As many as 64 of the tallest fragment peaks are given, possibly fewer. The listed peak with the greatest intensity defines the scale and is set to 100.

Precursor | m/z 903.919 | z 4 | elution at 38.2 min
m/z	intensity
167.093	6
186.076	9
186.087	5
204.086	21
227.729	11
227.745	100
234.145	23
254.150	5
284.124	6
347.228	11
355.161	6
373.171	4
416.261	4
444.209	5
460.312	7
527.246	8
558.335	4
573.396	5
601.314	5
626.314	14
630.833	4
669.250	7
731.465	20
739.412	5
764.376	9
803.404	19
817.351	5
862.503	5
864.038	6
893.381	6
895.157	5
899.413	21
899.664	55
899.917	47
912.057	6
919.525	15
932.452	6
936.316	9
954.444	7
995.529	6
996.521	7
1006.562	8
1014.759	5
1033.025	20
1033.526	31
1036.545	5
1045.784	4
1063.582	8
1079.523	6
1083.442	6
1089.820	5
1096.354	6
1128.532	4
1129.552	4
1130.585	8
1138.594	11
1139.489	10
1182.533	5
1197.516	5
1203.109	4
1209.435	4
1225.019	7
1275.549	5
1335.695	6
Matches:
1. KEC[+57.0215]ENC[+57.0215]DC[+57.0215]LQGFQLTH[+57.0215]SLGGGTGSGMGTLLISK	65%
Assignments:
- precursor-NH3 4+, 899.664
- precursor-NH3 4+ isotope, 899.917
- y(2), 234.145
- precursor-H2O 4+, 899.413
- y(7), 731.465
- y(9), 919.525
- y(23) 2+, 1138.594
- y(3), 347.228
- b(18) 2+, 1139.489
- b(7), 936.316
- y(10), 1006.562
- y(11), 1063.582
- b(21) 2+, 1225.019
- b(10) 2+, 669.250
- y(4), 460.312
- b(8), 1096.354
- y(15), 1335.695
- y(8), 862.503
- b(22) 2+, 1275.549
- y(5), 573.396
- y(21) 2+, 1036.545
- y(14)-H2O 2+, 630.833
- b(9), 1209.435

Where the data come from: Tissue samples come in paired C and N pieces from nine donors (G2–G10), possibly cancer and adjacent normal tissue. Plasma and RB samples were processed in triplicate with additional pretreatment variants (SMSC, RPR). The proteins had been digested by trypsin. Fragmentation method: HCD.